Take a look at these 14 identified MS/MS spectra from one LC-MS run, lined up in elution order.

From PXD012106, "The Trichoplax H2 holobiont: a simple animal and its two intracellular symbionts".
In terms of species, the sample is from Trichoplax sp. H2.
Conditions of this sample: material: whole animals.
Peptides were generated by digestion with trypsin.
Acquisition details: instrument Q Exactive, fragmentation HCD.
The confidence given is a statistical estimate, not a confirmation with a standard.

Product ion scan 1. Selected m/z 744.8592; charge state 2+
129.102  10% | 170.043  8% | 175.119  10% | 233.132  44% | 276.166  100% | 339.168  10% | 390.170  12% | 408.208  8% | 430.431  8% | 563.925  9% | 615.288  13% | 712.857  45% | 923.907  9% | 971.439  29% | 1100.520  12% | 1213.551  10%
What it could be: {"M(+15.99)IEKENISHDTR": "90%"}
Mods: oxidation on M1; Monoisotopic mass: 1487.7038 Da; Residues whose order the peaks leave open: M1-E3, E5-I7, S8-D10
Assigned peaks:
- 175.12: y1
- 233.13: a2
- 276.17: y2
- 390.17: b3
- 615.29: y5
- 712.86: precursor-CH4SO++
- 971.44: y8
- 1213.55: b10

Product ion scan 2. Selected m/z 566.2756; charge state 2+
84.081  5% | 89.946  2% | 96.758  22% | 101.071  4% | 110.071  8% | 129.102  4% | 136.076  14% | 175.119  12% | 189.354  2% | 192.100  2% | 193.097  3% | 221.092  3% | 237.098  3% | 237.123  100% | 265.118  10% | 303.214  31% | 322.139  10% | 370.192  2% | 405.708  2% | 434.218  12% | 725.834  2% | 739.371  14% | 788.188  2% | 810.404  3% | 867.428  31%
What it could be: {"TYGAGTYDKR": "99%"}
Mods: none; Monoisotopic mass: 1130.5356 Da; Residues whose order the peaks leave open: T1-Y2, G5-D8
Assigned peaks:
- 84.08: immonium K-NH3
- 136.08: immonium Y
- 175.12: y1
- 193.10: internal YG-CO
- 221.09: internal YG
- 237.12: a2
- 265.12: b2
- 303.21: y2
- 322.14: b3
- 370.19: y6++
- 405.71: y7++
- 434.22: y8++
- 739.37: y6
- 810.40: y7
- 867.43: y8

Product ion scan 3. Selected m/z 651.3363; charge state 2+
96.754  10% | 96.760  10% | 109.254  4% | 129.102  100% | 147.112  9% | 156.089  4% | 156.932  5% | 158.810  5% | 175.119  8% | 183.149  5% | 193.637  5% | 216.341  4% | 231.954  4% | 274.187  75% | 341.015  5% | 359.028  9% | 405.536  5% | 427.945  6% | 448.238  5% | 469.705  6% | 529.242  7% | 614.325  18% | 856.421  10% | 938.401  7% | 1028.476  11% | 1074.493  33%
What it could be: {"KVSMGANPQDVR": "90%"}
Mods: none; Monoisotopic mass: 1300.6558 Da; Residues whose order the peaks leave open: K1-V2, S3-M4, G5-N7, P8-D10
Assigned peaks:
- 175.12: y1
- 274.19: y2
- 529.24: y10-NH3++
- 614.33: y5
- 856.42: y8
- 1028.48: b10
- 1074.49: y10

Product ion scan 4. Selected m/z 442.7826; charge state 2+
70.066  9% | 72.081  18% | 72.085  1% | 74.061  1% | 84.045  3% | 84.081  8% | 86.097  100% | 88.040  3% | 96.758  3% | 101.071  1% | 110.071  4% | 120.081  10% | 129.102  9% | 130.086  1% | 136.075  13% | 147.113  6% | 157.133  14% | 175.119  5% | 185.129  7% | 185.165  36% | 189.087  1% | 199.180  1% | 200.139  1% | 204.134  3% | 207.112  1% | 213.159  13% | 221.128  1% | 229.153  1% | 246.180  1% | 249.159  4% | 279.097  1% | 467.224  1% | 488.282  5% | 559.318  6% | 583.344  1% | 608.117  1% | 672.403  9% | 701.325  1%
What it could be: {"IVLAGAGGVK": "99%"}
Mods: none; Monoisotopic mass: 883.5491 Da; Residues whose order the peaks leave open: I1-V2, G5-G8
Assigned peaks:
- 72.08: immonium V
- 84.08: immonium K-NH3
- 86.10: immonium L/I
- 129.10: y1-H2O
- 130.09: y1-NH3
- 147.11: y1
- 157.13: internal LA-CO
- 185.13: internal LA
- 185.17: a2
- 213.16: b2
- 229.15: y2-NH3
- 246.18: y2
- 488.28: y6
- 559.32: y7
- 672.40: y8

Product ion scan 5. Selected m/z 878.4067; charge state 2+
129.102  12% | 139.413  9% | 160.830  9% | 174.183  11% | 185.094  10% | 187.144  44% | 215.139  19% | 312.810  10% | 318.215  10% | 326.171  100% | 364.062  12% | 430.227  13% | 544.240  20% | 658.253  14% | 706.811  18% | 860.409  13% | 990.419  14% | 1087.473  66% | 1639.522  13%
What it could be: {"TIEPLDPPSSC(+57.02)EPGEK": "90%"}
Mods: carbamidomethylation on C11; Monoisotopic mass: 1754.8033 Da; Residues whose order the peaks leave open: T1-I2, E3-D6, P8-E12, P13-K16
Assigned peaks:
- 129.10: y1-H2O
- 185.09: internal PS
- 187.14: a2
- 215.14: b2
- 326.17: b3-H2O
- 430.23: y4
- 544.24: y10++
- 658.25: internal PPSSC(+57.02)E
- 990.42: y9
- 1087.47: y10

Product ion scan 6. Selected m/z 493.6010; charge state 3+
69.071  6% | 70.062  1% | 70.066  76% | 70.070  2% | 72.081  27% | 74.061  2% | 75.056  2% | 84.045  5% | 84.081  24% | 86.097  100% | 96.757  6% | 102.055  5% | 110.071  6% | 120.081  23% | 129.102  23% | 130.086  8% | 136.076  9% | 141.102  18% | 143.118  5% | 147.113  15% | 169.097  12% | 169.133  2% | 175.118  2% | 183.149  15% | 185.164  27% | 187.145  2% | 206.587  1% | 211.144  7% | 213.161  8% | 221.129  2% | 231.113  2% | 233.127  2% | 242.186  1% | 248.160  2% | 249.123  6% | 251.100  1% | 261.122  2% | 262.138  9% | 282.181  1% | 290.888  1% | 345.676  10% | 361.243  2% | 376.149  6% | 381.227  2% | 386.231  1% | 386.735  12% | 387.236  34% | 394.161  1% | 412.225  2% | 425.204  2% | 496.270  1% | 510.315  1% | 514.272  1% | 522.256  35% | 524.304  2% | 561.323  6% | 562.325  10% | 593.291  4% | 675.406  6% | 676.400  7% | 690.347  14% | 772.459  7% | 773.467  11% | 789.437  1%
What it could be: {"LKTFEGIPAPYDK": "99%"}
Mods: none; Monoisotopic mass: 1477.7817 Da; Residues whose order the peaks leave open: L1-K2, T3-I7
Assigned peaks:
- 70.07: immonium P
- 74.06: y1++
- 84.05: immonium E-H2O
- 84.08: immonium K-NH3
- 86.10: immonium L/I
- 102.06: immonium E
- 120.08: immonium F
- 129.10: y1-H2O
- 130.09: y1-NH3
- 136.08: immonium Y
- 141.10: internal PA-CO
- 147.11: y1
- 169.10: internal PA
- 183.15: internal IP-CO
- 211.14: internal IP
- 221.13: internal TF-CO
- 231.11: internal TF-H2O
- 233.13: internal PY-CO
- 242.19: b2
- 249.12: internal TF
- 261.12: internal PY
- 262.14: y2
- 282.18: internal IPA
- 345.68: y6++
- 376.15: internal PYD
- 425.20: y3
- 522.26: y4
- 593.29: y5
- 690.35: y6
- 789.44: b7

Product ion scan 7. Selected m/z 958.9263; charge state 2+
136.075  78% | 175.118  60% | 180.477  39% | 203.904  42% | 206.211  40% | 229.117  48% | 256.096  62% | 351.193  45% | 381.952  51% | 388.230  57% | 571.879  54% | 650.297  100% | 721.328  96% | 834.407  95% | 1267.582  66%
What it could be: {"VGYDTNDNGFLAM(+15.99)DNVR": "90%"}
Mods: oxidation on M13; Monoisotopic mass: 1915.8370 Da; Residues whose order the peaks leave open: V1-F10, M13-D14, N15-V16
Assigned peaks:
- 136.08: immonium Y
- 175.12: y1
- 388.23: y3
- 650.30: y5
- 721.33: y6
- 834.41: y7
- 1267.58: b12

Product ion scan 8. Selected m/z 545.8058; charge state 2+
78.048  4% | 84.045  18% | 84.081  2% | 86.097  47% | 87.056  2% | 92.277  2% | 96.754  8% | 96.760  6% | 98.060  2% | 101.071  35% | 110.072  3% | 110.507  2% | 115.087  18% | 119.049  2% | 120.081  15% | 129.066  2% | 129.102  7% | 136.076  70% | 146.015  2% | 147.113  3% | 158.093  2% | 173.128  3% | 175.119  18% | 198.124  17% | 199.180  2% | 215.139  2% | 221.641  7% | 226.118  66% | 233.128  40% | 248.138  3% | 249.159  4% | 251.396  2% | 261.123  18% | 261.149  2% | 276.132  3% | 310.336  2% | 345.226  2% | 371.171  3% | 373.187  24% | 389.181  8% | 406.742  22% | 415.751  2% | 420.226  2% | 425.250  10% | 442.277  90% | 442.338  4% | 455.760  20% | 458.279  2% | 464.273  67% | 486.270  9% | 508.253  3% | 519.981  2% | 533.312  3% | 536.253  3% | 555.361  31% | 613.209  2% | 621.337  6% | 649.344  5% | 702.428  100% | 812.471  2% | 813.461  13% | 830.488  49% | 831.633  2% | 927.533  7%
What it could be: {"YPQFIPGIR": "99%"}
Mods: none; Monoisotopic mass: 1089.5971 Da; Residues whose order the peaks leave open: G7-I8
Assigned peaks:
- 84.05: immonium Q-NH3
- 86.10: immonium L/I
- 101.07: immonium Q
- 120.08: immonium F
- 136.08: immonium Y
- 158.09: y1-NH3
- 175.12: y1
- 198.12: internal PQ-CO
- 221.64: y4++
- 226.12: internal PQ
- 233.13: a2
- 248.14: internal QF-CO
- 261.12: b2
- 276.13: internal QF
- 345.23: y3
- 371.17: b3-H2O
- 373.19: internal PQF
- 389.18: b3
- 415.75: y7++
- 425.25: y4-NH3
- 442.28: y4
- 455.76: y8-NH3++
- 464.27: y8++
- 486.27: internal PQFI
- 508.25: a4
- 536.25: b4
- 555.36: y5
- 702.43: y6
- 813.46: y7-NH3
- 830.49: y7
- 927.53: y8

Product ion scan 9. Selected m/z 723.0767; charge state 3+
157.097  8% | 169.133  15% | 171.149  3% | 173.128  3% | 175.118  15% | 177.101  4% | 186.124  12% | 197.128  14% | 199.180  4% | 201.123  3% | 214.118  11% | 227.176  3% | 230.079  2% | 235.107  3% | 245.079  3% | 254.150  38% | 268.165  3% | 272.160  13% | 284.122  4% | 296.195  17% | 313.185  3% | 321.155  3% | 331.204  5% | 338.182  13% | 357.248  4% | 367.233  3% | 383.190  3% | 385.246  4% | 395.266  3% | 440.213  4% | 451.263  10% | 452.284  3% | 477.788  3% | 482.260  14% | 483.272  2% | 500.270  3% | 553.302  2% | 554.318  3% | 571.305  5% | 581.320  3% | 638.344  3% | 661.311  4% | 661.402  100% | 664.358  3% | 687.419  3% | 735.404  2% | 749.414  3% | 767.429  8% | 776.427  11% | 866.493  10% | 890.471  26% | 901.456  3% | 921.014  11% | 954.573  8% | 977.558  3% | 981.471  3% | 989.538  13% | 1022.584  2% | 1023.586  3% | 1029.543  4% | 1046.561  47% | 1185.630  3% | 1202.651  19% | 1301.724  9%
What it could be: {"ASLIDAPVVVGVGVNDPLLYR": "99%"}
Mods: none; Monoisotopic mass: 2166.2049 Da; Residues whose order the peaks leave open: A1-L3, P7-V8, P17-L18
Assigned peaks:
- 157.10: internal VG
- 169.13: internal PV-CO
- 173.13: internal SL-CO
- 175.12: y1
- 186.12: internal VN-CO
- 197.13: internal PV
- 199.18: internal LI-CO
- 201.12: internal SL
- 214.12: internal VN
- 227.18: internal LI
- 230.08: internal ND
- 254.15: b3-H2O
- 268.17: internal APV
- 272.16: b3
- 284.12: internal DAP
- 296.20: internal PVV
- 313.19: internal VGVG
- 321.16: y2-NH3
- 331.20: y5++
- 338.18: y2
- 357.25: a4
- 367.23: b4-H2O
- 383.19: internal DAPV
- 385.25: b4
- 395.27: internal PVVV
- 440.21: internal NDPL
- 451.26: y3
- 452.28: internal PVVVG
- 482.26: b5-H2O
- 500.27: b5
- 553.30: b6-H2O
- 571.31: b6
- 661.40: y5
- 749.41: b8-H2O
- 767.43: b8
- 776.43: y6
- 866.49: b9
- 890.47: y7
- 989.54: y8
- 1022.58: b11
- 1023.59: b11 isotope
- 1029.54: y9-NH3
- 1046.56: y9
- 1185.63: y11-NH3
- 1202.65: y11
- 1301.72: y12

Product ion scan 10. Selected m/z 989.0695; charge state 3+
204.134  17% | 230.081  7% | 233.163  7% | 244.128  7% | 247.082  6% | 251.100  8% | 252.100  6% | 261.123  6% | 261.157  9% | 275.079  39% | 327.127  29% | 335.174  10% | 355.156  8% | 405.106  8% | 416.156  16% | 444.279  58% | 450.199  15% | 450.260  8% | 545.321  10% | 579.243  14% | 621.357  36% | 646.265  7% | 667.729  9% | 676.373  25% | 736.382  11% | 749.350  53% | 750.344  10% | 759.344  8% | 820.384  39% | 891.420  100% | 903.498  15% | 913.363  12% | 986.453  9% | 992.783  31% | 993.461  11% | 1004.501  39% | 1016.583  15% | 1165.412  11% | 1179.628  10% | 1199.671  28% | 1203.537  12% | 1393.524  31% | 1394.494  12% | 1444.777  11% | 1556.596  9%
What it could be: {"SVGLDC(+57.02)EC(+57.02)DELDYC(+57.02)NMIAAGIEDMGK": "90%"}
Mods: carbamidomethylation on C6, carbamidomethylation on C8 and carbamidomethylation on C14; Monoisotopic mass: 2964.1956 Da; Residues whose order the peaks leave open: S1-G3, L4-E10, L11-D12, C14-M16, G20-I21, G25-K26
Assigned peaks:
- 204.13: y2
- 244.13: b3
- 275.08: internal C(+57.02)N
- 335.17: y3
- 405.11: internal DC(+57.02)E
- 450.20: y4
- 579.24: y5
- 749.35: y7
- 820.38: y8
- 891.42: y9
- 1004.50: y10
- 1165.41: b10
- 1393.52: b12
- 1556.60: b13

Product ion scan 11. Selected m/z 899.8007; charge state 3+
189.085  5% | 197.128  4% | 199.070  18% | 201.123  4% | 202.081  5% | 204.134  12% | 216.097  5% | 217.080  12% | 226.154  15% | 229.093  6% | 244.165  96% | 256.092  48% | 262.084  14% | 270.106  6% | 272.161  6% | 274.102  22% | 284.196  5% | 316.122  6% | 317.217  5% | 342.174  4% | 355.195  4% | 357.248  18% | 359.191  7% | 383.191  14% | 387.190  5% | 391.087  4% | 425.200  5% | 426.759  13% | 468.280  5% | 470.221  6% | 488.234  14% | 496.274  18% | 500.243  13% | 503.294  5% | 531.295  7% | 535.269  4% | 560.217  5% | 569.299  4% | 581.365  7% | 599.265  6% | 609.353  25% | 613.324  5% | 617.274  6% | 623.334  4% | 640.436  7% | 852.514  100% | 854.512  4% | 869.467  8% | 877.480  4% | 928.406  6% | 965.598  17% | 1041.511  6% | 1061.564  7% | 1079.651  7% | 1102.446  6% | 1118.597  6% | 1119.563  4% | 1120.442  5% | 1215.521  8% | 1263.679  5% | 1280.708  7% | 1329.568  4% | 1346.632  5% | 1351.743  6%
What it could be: {"DTGLTEDDVSSILASNNLPDGLLLPK": "99%"}
Mods: none; Monoisotopic mass: 2696.3756 Da; Residues whose order the peaks leave open: D1-T2, D7-S11, S15-N16, P19-D20, G21-L23, P25-K26
Assigned peaks:
- 189.09: a2
- 199.07: b2-H2O
- 201.12: internal SI
- 202.08: internal SN
- 217.08: b2
- 226.15: y2-H2O
- 229.09: internal NN
- 244.17: y2
- 256.09: b3-H2O
- 270.11: internal PDG
- 272.16: internal TGL
- 274.10: b3
- 284.20: internal GLL
- 316.12: internal SNN
- 342.17: internal NNL
- 357.25: y3
- 359.19: a4
- 383.19: internal LPDG
- 387.19: b4
- 426.76: y8++
- 470.22: b5-H2O
- 488.23: b5
- 496.27: internal PDGLL
- 599.27: b6-H2O
- 609.35: internal PDGLLL
- 617.27: b6
- 640.44: y6
- 852.51: y8
- 965.60: y9
- 1079.65: y10
- 1102.45: b11-H2O
- 1120.44: b11
- 1215.52: b12-H2O
- 1263.68: y12-NH3
- 1280.71: y12
- 1346.63: b13
- 1351.74: y13

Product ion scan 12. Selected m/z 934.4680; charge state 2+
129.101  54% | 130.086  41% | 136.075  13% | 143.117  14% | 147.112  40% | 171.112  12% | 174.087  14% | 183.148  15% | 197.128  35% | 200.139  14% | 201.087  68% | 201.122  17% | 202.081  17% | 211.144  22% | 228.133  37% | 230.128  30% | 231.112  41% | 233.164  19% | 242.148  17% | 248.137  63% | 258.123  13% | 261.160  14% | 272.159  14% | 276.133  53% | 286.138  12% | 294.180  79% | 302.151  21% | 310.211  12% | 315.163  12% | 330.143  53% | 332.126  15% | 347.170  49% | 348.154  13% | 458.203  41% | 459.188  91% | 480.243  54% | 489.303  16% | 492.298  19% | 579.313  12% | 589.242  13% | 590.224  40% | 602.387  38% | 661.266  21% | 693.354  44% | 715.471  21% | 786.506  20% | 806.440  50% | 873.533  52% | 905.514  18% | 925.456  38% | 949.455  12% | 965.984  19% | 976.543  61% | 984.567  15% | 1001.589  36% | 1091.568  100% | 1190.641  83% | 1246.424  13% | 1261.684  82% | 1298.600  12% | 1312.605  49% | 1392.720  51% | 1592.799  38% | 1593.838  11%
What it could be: {"QFAEMAVDAVLNVADFK": "99%"}
Mods: none; Monoisotopic mass: 1866.9186 Da; Residues whose order the peaks leave open: Q1-F2, A14-D15
Assigned peaks:
- 129.10: y1-H2O
- 130.09: y1-NH3
- 143.12: internal AV-CO
- 147.11: y1
- 171.11: internal AV
- 200.14: internal LN-CO
- 201.09: internal AE
- 228.13: internal LN
- 248.14: a2
- 258.12: b2-H2O
- 276.13: b2
- 286.14: internal AVD
- 294.18: y2
- 302.15: internal MAV
- 330.14: b3-NH3
- 332.13: internal AEM
- 347.17: b3
- 348.15: internal FAE
- 458.20: b4-H2O
- 459.19: b4-NH3
- 480.24: y4
- 579.31: y5
- 589.24: b5-H2O
- 590.22: b5-NH3
- 661.27: b6-NH3
- 693.35: y6
- 806.44: y7
- 905.51: y8
- 925.46: precursor-H2O++
- 976.54: y9
- 1091.57: y10
- 1190.64: y11
- 1261.68: y12
- 1392.72: y13
- 1592.80: y15
Further peaks fit a co-eluting peptide: IFQNIGVHDAEILELDERDDGDEIQSALLQLTK (4+, m/z 935.23): b2 261.16, y4 489.30, y5 602.39, y6 715.47, y7 786.51, y8 873.53, y9 1001.59

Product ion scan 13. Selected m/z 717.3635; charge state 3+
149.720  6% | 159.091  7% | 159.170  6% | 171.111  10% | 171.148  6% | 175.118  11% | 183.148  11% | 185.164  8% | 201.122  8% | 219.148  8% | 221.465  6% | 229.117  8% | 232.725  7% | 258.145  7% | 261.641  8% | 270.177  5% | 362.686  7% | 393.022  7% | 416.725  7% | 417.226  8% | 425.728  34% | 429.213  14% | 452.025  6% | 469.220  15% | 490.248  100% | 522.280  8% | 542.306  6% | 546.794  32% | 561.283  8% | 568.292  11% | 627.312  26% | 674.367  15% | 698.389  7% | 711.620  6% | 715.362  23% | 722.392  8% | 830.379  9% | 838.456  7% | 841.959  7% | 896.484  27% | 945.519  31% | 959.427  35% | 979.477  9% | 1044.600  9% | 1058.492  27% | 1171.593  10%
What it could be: {"RLHDLSQELVEDFVYMR": "99%"}
Mods: none; Monoisotopic mass: 2149.0626 Da; Residues whose order the peaks leave open: R1-D4, L5-S6, Y15-M16
Assigned peaks:
- 175.12: y1
- 201.12: internal LS
- 229.12: internal DL
- 261.64: b4++
- 416.73: b7-H2O++
- 425.73: b7++
- 469.22: y3
- 490.25: b8++
- 522.28: b4
- 546.79: b9++
- 568.29: y4
- 715.36: y5
- 722.39: b6
- 830.38: y6
- 959.43: y7
- 979.48: b8
- 1058.49: y8
- 1171.59: y9

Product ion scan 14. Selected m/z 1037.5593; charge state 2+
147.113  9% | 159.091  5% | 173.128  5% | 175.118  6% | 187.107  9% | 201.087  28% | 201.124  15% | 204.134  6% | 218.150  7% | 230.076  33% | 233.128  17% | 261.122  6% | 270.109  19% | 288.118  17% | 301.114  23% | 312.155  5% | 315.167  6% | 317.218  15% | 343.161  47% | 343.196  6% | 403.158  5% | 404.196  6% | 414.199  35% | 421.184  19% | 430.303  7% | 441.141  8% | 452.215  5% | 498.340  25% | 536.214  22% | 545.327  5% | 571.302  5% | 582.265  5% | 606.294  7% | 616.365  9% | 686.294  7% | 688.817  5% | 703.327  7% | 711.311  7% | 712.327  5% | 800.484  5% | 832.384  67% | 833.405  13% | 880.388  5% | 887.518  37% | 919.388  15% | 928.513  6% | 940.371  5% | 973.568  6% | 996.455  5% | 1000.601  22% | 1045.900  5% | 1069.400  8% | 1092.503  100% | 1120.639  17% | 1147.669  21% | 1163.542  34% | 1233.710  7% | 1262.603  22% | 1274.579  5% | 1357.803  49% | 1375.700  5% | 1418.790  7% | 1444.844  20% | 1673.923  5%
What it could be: {"AESLNDSPLFISALADIVAK": "99%"}
Mods: none; Monoisotopic mass: 2073.0994 Da; Residues whose order the peaks leave open: A1-E2, N5-D6, P8-L9, A13-L14
Assigned peaks:
- 147.11: y1
- 201.09: b2
- 201.12: y2-NH3
- 218.15: y2
- 270.11: b3-H2O
- 288.12: b3
- 315.17: internal SLN
- 317.22: y3
- 343.20: internal SALA
- 430.30: y4
- 545.33: y5
- 616.37: y6
- 800.48: y8
- 887.52: y9
- 928.51: y18-H2O++
- 1000.60: y10
- 1147.67: y11
- 1357.80: y13
- 1444.84: y14
- 1673.92: y16
Further peaks fit a co-eluting peptide: NDIANDFELQNFAEILVAPYPEGC(+57.02)EIK (3+, m/z 1037.17): b2 230.08, b3 343.16, b4 414.20, y5 606.29, y7 832.38, y9 1092.50, y10 1163.54, y11 1262.60, y12 1375.70